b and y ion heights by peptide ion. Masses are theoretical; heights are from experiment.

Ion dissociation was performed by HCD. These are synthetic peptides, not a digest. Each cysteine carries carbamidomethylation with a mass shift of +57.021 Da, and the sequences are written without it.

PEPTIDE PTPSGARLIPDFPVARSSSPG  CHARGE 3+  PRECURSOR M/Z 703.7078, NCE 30
173.092 300 y(2)
199.108 250 b(2)
260.124 20 y(3)
390.722 10 b(8)++
429.227 110 y(9)++
447.264 20 b(9)++
502.762 20 y(10)++
590.289 20 y(6)
608.801 30 y(12)++
661.326 60 y(7)
667.352 10 b(7)
675.364 20 b(13)++
760.395 40 y(8)
857.448 190 y(9)
863.965 20 y(17)++
893.520 40 b(9)
907.481 200 y(18)++
956.008 999 y(19)++
969.016 50 b(19)++
1004.516 90 y(10)
1006.532 80 y(20)++
1105.600 30 b(11)
1216.596 40 y(12)
1252.668 20 b(12)

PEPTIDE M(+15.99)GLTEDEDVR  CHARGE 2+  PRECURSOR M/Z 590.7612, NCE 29
175.119 80 y(1)
205.064 300 b(2)
274.187 589 y(2)
318.148 410 b(3)
389.214 50 y(3)
419.196 50 b(4)
432.191 10 y(7)++
518.257 110 y(4)
548.238 20 b(5)
633.284 230 y(5)
762.326 310 y(6)
863.374 999 y(7)
907.335 20 b(8)
976.458 140 y(8)
1033.480 160 y(9)

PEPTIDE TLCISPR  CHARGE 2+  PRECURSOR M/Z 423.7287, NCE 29
175.119 20 y(1)
215.139 130 b(2)
272.172 40 y(2)
316.663 100 y(5)++
359.204 190 y(3)
373.205 30 y(6)++
375.170 30 b(3)
472.288 250 y(4)
632.318 999 y(5)
745.403 30 y(6)